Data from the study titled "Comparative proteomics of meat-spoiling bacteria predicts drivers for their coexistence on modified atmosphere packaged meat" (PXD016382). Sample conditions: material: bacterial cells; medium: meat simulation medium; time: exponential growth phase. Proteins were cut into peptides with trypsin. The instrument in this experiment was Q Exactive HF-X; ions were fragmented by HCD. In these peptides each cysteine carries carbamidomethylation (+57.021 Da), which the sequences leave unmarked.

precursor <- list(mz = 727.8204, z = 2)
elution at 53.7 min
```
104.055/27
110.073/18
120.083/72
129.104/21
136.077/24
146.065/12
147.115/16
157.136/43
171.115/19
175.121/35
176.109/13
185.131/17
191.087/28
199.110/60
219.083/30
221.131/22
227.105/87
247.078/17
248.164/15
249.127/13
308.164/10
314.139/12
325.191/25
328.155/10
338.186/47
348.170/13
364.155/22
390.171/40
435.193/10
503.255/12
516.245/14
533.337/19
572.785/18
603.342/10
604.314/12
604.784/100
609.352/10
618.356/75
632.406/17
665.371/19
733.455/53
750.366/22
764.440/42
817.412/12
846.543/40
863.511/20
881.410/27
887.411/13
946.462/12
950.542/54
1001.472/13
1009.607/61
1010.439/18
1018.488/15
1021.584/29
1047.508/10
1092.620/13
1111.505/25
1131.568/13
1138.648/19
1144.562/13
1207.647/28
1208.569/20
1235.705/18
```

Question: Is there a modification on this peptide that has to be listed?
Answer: Yes, the following: oxidation on M7.

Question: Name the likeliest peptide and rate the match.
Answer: MDPTEMM[Oxidation]EWIR
Est. probability: 0.95

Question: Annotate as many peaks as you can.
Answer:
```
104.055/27 immonium M
110.073/18 ?
120.083/72 ?
129.104/21 ?
136.077/24 ?
146.065/12 ?
147.115/16 ?
157.136/43 ?
171.115/19 ?
175.121/35 y1
176.109/13 ?
185.131/17 ?
191.087/28 ?
199.110/60 ?
219.083/30 a2
221.131/22 ?
227.105/87 ?
247.078/17 b2
248.164/15 ?
249.127/13 ?
308.164/10 ?
314.139/12 ?
325.191/25 ?
328.155/10 ?
338.186/47 ?
348.170/13 ?
364.155/22 ?
390.171/40 ?
435.193/10 ?
503.255/12 ?
516.245/14 ?
533.337/19 ?
572.785/18 y9-CH4SO(2+)
603.342/10 ?
604.314/12 ?
604.784/100 y9(2+)
609.352/10 ?
618.356/75 ?
632.406/17 ?
665.371/19 ?
733.455/53 ?
750.366/22 y5
764.440/42 ?
817.412/12 y6-CH4SO
846.543/40 ?
863.511/20 ?
881.410/27 y6
887.411/13 ?
946.462/12 y7-CH4SO
950.542/54 ?
1001.472/13 ?
1009.607/61 ?
1010.439/18 ?
1018.488/15 ?
1021.584/29 ?
1047.508/10 y8-CH4SO
1092.620/13 ?
1111.505/25 y8
1131.568/13 ?
1138.648/19 ?
1144.562/13 y9-CH4SO
1207.647/28 ?
1208.569/20 y9
1235.705/18 ?
```
Probable co-eluting peptide: FTDAASVVIVDYR, 2+, precursor 728.38. Ions: b2 249.127, y2 338.186, b3 364.155, b4 435.193, y5 665.371, y6 764.440, y7 863.511, y8 950.542, y9 1021.584, y10 1092.620, y11 1207.647